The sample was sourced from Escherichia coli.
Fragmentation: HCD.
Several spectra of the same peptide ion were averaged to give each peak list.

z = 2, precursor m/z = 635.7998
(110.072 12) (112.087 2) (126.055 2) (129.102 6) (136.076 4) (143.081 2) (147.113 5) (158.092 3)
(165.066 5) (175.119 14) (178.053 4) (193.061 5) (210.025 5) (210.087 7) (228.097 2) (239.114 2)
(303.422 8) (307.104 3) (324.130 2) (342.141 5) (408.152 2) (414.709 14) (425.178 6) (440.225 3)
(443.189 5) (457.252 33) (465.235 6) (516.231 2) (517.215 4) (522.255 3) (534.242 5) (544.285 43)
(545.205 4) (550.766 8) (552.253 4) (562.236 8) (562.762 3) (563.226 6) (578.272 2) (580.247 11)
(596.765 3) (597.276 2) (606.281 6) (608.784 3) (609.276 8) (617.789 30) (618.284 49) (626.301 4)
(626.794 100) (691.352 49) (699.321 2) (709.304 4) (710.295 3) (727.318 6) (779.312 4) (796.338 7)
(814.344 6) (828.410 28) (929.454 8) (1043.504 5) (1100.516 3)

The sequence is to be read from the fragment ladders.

For the precursor at m/z 635.7998 in charge state 2+, the neutral mass is 1269.585 Da.

y series read C-terminus first; origin at water plus a proton (19.018):
y1 175.119: +156.101 = R
y 457.252: +282.133 = unidentified residues
y 544.285: +87.033 = S
y 691.352: +147.067 = F
y 828.410: +137.058 = H
y 929.454: +101.044 = T
y 1043.504: +114.050 = N
y 1100.516: +57.012 = G
The gap from the last y ion to the whole peptide (MH+) is 170.08, which corresponds to Q with the terminal +42.01

b series, N-terminal residue first, counted from a proton (1.007):
b 228.097: +227.090 = unidentified residues
b 342.141: +114.044 = N
b 443.189: +101.048 = T
b 580.247: +137.058 = H
b 727.318: +147.071 = F
b 814.344: +87.026 = S

Reading, N- to C-terminus: [Acetyl]-QGNTHFS[282.133 Da]R (unresolved stretches are given as masses).

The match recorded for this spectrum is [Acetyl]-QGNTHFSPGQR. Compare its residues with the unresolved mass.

282.133: PGQ, 282.133 by calculation
Total: 1269.585 Da calculated, 1269.585 Da from the precursor.

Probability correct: 0.99
Annotation: 110.072 imm H; 112.087 imm R-NH3; 143.081 a1; 158.092 y1-NH3; 175.119 y1; 210.087 b2-H2O; 228.097 b2; 239.114 int. TH; 324.130 b3-H2O; 342.141 b3; 414.709 y7^2; 425.178 b4-H2O; 440.225 y4-NH3; 443.189 b4; 457.252 y4; 465.235 y8^2; 522.255 y9^2; 544.285 y5; 550.766 y10^2; 552.253 a5; 562.236 b5-H2O; 563.226 b5-NH3; 580.247 b5; 626.794 prec-H2O^2; 691.352 y6; 699.321 a6; 709.304 b6-H2O; 710.295 b6-NH3; 727.318 b6; 796.338 b7-H2O; 814.344 b7; 828.410 y7; 929.454 y8; 1043.504 y9; 1100.516 y10